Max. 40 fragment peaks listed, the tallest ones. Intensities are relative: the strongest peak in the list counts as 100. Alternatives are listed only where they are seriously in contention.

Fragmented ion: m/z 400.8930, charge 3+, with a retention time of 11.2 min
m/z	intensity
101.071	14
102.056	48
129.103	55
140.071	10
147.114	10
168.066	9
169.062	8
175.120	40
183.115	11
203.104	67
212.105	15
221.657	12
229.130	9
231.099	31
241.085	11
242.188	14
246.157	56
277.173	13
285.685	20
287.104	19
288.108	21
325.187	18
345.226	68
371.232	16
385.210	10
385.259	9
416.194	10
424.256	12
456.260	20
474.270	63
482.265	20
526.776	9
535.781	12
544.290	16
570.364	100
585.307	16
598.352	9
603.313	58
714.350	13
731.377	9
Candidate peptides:
1) LKEVQEEVAR | 0.99
Formula: C51H89N15O18
Calculated mass: 1199.6510 Da
Share of listed intensity explained: 59%
Bond coverage: 9 of 9
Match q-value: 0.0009
Neutral mass: 1199.657 Da
Order not shown by the fragments: none
Peak assignments:
y1: 175.12
y2: 246.16
y3: 345.23
y4: 474.27
y5: 603.31
y6: 731.38
y9^2: 544.29
b2: 242.19
b3: 371.23
b5: 598.35
y2-NH3: 229.13
y4-H2O: 456.26
y5-H2O: 585.31
y6-NH3: 714.35
y9-NH3^2: 535.78
a5: 570.36
immonium Q: 101.07
immonium E: 102.06

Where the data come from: Organism(s): Desulfofundulus sp. TPOSR. Experimental condition: strain: TPOSR (DSM 110707); genome: GCF_011393055.1; material: cells; treatment: methanol (20 mM) as electron donor; time: mid-exponential phase. For digestion, trypsin was used. Which instrument and fragmentation? Orbitrap Exploris 480 and HCD.